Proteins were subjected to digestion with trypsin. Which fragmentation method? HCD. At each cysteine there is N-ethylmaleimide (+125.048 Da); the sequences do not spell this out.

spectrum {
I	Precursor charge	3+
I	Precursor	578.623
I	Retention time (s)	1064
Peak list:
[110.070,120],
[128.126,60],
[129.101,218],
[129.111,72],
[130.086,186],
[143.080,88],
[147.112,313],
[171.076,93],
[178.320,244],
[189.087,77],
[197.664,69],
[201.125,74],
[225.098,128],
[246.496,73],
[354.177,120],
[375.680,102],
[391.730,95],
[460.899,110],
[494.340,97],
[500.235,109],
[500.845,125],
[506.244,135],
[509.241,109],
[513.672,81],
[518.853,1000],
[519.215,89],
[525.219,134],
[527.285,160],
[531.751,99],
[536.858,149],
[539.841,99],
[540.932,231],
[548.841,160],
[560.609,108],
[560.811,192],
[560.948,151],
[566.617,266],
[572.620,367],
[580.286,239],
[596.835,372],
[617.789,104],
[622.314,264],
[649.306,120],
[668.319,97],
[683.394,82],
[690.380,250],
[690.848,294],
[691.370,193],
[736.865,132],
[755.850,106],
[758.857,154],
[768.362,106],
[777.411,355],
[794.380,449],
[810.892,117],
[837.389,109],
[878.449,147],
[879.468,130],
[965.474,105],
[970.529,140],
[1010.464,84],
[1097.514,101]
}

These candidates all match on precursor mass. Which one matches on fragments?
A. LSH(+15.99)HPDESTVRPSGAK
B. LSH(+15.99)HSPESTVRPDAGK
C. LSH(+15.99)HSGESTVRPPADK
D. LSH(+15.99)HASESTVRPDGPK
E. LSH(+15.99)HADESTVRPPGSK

Candidate C: LSH(+15.99)HSGESTVRPPADK.

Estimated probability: 90%
Fragment ions:
110.070: imm H
129.101: y1-H2O
130.086: y1-NH3
147.112: y1
201.125: b2
354.177: b3
391.730: y7^2
460.899: y13^3
527.285: y5
540.932: y15^3
572.620: precursor-H2O^3
622.314: y12^2
683.394: y6
690.848: y13^2
736.865: b14^2
758.857: y14-NH3^2
794.380: b15^2
810.892: y15^2
970.529: y9